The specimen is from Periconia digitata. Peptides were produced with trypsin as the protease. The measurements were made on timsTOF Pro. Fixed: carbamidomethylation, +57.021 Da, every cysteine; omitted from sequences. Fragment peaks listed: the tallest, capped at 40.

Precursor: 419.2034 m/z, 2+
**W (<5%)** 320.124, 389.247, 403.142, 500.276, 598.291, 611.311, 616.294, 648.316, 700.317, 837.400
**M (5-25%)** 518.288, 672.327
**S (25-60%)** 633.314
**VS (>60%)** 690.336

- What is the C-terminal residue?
  Arginine, written R.

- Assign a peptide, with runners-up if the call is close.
  FGDETIR (confident, 99%)

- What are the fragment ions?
  m/z 320.124: b3
m/z 389.247: y3
m/z 403.142: internal GDET
m/z 500.276: y4-H2O
m/z 518.288: y4
m/z 616.294: y5-NH3
m/z 633.314: y5
m/z 672.327: y6-H2O
m/z 690.336: y6
m/z 837.400: precursor

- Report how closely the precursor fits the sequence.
  -12.6 ppm, based on a calculated m/z of 419.2087.

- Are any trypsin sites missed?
  No missed sites.

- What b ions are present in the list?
  b3.